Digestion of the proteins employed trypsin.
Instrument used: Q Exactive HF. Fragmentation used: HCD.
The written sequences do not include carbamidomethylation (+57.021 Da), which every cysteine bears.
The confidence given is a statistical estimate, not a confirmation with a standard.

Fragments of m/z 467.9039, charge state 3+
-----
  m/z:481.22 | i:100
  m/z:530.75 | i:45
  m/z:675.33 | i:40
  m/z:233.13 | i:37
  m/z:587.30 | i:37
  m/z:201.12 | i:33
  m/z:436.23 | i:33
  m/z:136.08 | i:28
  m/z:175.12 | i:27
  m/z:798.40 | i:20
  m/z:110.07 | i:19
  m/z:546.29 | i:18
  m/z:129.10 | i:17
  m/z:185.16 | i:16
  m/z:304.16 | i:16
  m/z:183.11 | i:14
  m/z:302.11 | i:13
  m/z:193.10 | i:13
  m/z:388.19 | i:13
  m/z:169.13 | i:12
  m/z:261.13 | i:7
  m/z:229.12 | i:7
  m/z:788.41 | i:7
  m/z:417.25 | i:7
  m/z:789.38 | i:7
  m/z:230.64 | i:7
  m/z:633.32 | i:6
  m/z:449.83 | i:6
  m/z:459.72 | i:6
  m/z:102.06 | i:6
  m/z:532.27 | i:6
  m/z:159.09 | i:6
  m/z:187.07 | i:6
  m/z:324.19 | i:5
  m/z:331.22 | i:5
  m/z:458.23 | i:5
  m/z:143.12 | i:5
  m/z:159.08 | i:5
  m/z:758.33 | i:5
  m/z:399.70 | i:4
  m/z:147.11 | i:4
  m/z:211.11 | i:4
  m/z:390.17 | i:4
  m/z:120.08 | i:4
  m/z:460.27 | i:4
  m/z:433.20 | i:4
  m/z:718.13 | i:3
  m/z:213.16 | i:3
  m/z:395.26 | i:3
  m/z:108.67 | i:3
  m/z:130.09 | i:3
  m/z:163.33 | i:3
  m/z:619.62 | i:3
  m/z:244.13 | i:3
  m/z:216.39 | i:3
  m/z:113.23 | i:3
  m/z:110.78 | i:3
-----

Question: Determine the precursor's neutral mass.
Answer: 1400.690 Da; that is (m/z − 1.00728) times 3.

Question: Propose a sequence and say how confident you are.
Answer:
  EVLVGEEADERR | confident

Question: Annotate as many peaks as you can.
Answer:
m/z 102.06: a1+
m/z 159.08: int GE-CO
m/z 175.12: y1+
m/z 185.16: int VL-CO
m/z 187.07: int GE
m/z 201.12: a2+
m/z 211.11: b2-H2O+
m/z 213.16: int VL
m/z 229.12: b2+
m/z 230.64: y3++
m/z 324.19: b3-H2O+
m/z 331.22: y2+
m/z 388.19: y6++
m/z 460.27: y3+
m/z 481.22: y8++
m/z 530.75: y9++
m/z 587.30: y10++
Probable co-eluting peptide: M[Oxidation]LEEIER [z=2] - b2+ 261.13, y2+ 304.16, b3+ 390.17, y3+ 417.25, y4+ 546.29, y5+ 675.33, y6+ 788.41